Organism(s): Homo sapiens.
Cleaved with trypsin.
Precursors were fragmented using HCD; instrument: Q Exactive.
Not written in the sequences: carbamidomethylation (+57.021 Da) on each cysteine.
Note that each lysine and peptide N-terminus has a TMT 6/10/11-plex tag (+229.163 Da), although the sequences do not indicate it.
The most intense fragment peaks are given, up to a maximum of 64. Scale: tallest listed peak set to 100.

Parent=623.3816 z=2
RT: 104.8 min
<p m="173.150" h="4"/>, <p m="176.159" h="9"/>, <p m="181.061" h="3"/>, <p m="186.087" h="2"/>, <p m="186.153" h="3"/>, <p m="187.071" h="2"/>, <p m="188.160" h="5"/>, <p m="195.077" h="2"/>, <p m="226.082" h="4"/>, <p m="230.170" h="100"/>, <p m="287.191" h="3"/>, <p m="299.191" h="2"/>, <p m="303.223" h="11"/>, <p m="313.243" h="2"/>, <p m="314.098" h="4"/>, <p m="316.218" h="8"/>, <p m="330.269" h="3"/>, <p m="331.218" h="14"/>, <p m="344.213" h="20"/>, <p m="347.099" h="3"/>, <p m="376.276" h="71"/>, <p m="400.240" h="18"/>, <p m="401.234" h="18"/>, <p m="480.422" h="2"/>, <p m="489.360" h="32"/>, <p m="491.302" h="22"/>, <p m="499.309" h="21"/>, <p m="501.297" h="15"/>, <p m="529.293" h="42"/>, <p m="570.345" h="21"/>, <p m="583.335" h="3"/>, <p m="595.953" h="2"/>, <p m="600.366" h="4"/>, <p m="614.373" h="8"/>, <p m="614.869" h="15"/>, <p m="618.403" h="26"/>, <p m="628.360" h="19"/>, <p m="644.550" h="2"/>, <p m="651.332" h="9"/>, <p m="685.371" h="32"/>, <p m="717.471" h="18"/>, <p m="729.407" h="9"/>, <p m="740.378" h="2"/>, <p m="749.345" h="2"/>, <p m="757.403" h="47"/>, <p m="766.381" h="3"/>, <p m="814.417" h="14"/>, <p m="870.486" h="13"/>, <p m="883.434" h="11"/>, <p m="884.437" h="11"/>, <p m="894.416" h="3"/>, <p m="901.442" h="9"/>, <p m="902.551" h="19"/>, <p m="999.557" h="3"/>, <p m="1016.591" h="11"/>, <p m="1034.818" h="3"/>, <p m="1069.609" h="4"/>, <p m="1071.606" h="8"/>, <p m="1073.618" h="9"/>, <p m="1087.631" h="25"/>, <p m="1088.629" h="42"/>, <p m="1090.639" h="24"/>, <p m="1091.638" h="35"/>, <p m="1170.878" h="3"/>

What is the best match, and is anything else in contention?
NGQVEIK
Est. probability: 0.99

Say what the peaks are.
[(186.087, "int(GQ)"), (230.170, "cleaved tag"), (316.218, "a1"), (344.213, "b1"), (376.276, "y1"), (401.234, "b2"), (489.360, "y2"), (501.297, "a3"), (529.293, "b3"), (600.366, "a4"), (614.373, "precursor-H2O 2+"), (614.869, "precursor-NH3 2+"), (618.403, "y3"), (628.360, "b4"), (717.471, "y4"), (729.407, "a5"), (740.378, "b5-NH3"), (757.403, "b5"), (870.486, "b6"), (902.551, "y6")]

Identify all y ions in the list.
y1, y2, y3, y4 and y6.

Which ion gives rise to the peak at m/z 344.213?
m/z 344.213, ion b1, the first residue (N), charge 1+.

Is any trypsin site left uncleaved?
Zero.

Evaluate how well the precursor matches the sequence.
Expected m/z 623.3820; deviation -0.6 ppm.